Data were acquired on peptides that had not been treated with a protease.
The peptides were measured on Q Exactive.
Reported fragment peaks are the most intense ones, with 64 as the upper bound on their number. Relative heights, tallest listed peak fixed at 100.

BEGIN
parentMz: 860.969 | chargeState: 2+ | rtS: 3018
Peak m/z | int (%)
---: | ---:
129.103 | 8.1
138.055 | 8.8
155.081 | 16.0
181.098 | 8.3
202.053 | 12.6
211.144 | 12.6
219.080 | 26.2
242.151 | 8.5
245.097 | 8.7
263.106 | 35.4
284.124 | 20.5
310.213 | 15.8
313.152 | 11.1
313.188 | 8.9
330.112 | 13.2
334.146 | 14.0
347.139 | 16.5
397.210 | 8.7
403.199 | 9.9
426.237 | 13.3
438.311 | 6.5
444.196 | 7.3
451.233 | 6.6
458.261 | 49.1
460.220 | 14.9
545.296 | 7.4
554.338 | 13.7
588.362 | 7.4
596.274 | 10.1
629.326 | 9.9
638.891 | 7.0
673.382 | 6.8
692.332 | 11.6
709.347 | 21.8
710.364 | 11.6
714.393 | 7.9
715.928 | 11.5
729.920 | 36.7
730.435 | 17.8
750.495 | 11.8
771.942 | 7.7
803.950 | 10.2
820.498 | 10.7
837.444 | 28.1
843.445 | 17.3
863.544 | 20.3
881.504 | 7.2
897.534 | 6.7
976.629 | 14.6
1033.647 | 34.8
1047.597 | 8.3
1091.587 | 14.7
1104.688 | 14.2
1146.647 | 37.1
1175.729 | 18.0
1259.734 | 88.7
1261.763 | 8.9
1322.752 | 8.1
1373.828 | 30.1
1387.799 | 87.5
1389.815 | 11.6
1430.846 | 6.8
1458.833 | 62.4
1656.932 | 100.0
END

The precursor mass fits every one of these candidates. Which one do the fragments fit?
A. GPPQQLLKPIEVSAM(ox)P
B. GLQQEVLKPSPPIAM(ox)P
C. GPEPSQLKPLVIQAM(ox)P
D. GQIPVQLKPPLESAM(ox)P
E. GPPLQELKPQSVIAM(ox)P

C, that is, GPEPSQLKPLVIQAM(ox)P.

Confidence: very high, 99%
Annotated peaks:
mz,ion
263.106,y2
334.146,y3
155.081,b2
284.124,b3
596.274,b6
709.347,b7
837.444,b8
1047.597,b10
1146.647,b11
1259.734,b12
1387.799,b13
1458.833,b14
729.920,b14++
245.097,y2-H2O
820.498,y8-CH4SO
1322.752,y12-H2O
692.332,b7-NH3
1430.846,a14
211.144,internal-PL
219.080,internal-AM(ox)
242.151,internal-QL
310.213,internal-PLV
313.152,internal-PSQ
313.188,internal-IQA
347.139,internal-QAM(ox)
426.237,internal-PSQL
438.311,internal-KPLV
460.220,internal-IQAM(ox)